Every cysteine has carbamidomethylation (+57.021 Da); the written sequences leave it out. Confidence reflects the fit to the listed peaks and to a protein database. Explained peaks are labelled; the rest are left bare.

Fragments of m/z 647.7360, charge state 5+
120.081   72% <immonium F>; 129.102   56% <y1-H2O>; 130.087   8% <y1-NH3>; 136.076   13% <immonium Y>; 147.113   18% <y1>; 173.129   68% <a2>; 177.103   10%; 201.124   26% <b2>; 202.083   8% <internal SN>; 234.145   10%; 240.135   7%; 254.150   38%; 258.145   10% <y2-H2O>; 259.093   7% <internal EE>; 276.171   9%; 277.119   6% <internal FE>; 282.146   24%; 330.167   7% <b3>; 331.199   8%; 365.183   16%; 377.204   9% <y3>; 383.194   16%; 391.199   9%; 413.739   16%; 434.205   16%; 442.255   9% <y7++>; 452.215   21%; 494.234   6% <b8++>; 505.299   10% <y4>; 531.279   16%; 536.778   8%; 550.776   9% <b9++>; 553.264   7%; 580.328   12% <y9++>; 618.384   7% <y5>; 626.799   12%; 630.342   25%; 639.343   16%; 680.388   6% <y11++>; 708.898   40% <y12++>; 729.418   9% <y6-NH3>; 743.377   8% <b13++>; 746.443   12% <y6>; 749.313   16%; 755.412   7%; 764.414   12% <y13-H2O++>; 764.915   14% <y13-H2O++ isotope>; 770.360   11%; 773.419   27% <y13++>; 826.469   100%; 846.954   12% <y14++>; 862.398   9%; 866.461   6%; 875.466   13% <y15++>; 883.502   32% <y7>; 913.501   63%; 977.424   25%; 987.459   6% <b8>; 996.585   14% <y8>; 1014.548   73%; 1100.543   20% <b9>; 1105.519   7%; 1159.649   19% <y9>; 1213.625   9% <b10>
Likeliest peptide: SLEEPM[+15.9949]RQIISNAGFEGSIYIHQIKTEK
Confidence: 0.99
Alternative assignments: none
Modifications: oxidation on M6; Calculated mass: 3233.6391 Da; Precursor error: +1.4 ppm; Matched intensity: 50%; Cleavages seen: 18 of 27; Measured neutral mass: 3233.644 Da; Order not fixed by the main ion series: S1-L2, E4-Q8, S11-A13, S18-I19, T26-E27

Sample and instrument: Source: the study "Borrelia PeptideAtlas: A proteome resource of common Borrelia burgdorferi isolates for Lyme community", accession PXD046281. The origin of the sample is Borreliella burgdorferi. Sample details: run type: fraction series; strain: B31-5A4; extract: total proteome, high pH reversed-phase fractionation; fraction: fraction 11.